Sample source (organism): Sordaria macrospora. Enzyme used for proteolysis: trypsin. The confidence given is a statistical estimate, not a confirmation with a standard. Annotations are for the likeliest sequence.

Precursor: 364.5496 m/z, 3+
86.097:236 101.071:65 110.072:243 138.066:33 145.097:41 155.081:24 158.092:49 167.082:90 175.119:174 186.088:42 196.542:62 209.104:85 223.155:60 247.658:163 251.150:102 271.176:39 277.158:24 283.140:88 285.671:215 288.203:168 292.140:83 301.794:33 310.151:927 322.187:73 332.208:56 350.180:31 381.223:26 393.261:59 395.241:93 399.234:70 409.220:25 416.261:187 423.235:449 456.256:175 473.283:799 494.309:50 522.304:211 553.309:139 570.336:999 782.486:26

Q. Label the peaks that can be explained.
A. y1 = 175.119 | y2 = 288.203 | y3 = 416.261 | y4 = 473.283 | y5 = 570.336 | y5(2+) = 285.671 | y7 = 782.486 | b3 = 310.151 | b4 = 423.235 | b5 = 522.304 | y1-17 = 158.092 | y2-17 = 271.176 | y3-17 = 399.234 | y4-17 = 456.256 | y5-17 = 553.309 | y5-17(2+) = 277.158 | b2-18 = 155.081 | b3-18 = 292.140 | a2 = 145.097 | a4 = 395.241 | a5 = 494.309 | GQ internal = 186.088 | AH internal = 209.104 | HI-28 internal = 223.155 | HI internal = 251.150 | PGQ internal = 283.140 | AHI internal = 322.187 | imm L/I = 86.097 | imm Q = 101.071 | imm H = 110.072

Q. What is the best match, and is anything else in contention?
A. TAHIVPGQLR
Probability correct: 0.99

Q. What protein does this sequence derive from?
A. AB hydrolase-1 domain-containing protein (SMACR_00373, A0A8S8ZJ94), residues 16 to 25.

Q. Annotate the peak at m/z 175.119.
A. Identity of m/z 175.119: y1 - the last residue (R), charge 1+.

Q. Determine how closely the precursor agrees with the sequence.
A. The mass error is +2.1 ppm, as the calculated m/z is 364.5489.